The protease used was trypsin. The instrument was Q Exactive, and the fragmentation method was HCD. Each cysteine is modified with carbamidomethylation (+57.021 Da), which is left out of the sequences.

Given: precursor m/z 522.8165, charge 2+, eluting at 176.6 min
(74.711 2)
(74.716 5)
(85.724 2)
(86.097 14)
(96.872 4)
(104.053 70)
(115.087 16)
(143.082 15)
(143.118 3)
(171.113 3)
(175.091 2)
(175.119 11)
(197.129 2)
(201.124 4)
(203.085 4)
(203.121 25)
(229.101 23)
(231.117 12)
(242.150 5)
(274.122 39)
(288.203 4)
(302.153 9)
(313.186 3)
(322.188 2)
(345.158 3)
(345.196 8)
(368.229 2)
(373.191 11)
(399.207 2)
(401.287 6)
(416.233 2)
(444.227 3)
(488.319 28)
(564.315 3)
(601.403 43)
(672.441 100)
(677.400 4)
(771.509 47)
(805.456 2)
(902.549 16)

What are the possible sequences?
AAMVALSLLR
Confidence: high

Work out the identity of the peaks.
immonium L/I 86.10
immonium M 104.05
a2 115.09
b2 143.08
int VA-28 143.12
int VA 171.11
int AM-28 175.09
y1 175.12
int LS 201.12
int AM 203.09
int MV-28 203.12
int MV 231.12
b3 274.12
y2 288.20
int AMV 302.15
a4 345.20
b4 373.19
y3 401.29
a5 416.23
b5 444.23
y4 488.32
y5 601.40
y6 672.44
y7 771.51
y8 902.55

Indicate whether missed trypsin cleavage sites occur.
No missed cleavages.

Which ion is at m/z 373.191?
Peak m/z 373.191 -> b4: the first 4 residues (AAMV), charge 1+.